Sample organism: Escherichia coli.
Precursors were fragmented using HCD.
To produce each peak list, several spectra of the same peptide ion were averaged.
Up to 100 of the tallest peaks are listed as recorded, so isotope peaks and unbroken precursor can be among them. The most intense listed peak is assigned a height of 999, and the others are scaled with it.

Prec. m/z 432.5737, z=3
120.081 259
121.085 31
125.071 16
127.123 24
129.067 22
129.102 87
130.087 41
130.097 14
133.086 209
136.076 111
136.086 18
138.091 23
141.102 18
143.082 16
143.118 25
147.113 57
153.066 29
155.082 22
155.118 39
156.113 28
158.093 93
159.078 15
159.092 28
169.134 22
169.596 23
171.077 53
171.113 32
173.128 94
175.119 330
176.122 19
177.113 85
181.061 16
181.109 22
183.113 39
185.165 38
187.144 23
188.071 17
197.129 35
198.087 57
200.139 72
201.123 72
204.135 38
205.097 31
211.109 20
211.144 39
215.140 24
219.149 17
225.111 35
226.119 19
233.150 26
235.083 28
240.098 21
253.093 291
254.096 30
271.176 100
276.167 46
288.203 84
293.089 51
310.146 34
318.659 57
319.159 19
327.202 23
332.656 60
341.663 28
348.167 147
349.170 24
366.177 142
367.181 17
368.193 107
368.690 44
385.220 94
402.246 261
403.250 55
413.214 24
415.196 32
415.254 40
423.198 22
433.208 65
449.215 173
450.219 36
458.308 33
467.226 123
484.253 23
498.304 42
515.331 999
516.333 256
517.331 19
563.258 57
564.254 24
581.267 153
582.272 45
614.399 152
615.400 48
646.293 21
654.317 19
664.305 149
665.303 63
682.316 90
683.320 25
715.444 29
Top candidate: HDLTNTVINLR
Confidence in the match: 99%
Theoretical neutral mass: 1294.6993 Da | Intensity explained: 66%
Fragment assignments: 158.093: y1-NH3, 173.128: TV-CO internal, 175.119: y1, 176.122: y1 iso1, 183.113: TV-H2O internal, 187.144: LT-CO internal, 197.129: LT-H2O internal, 201.123: TV internal, 215.140: LT internal, 225.111: b4-H2O++, 235.083: b2-H2O, 253.093: b2, 254.096: b2 iso1, 271.176: y2-NH3, 288.203: y2, 327.202: VIN internal, 332.656: b6-H2O++, 341.663: b6++, 348.167: b3-H2O, 349.170: b3-H2O iso1, 366.177: b3, 367.181: b3 iso1, 385.220: y3-NH3, 402.246: y3, 403.250: y3 iso1, 449.215: b4-H2O, 450.219: b4-H2O iso1, 467.226: b4, 498.304: y4-NH3, 515.331: y4, 516.333: y4 iso1, 517.331: y4 iso2, 563.258: b5-H2O, 564.254: b5-H2O iso1, 581.267: b5, 582.272: b5 iso1, 614.399: y5, 615.400: y5 iso1, 654.317: a6, 664.305: b6-H2O, 665.303: b6-H2O iso1, 682.316: b6, 683.320: b6 iso1, 715.444: y6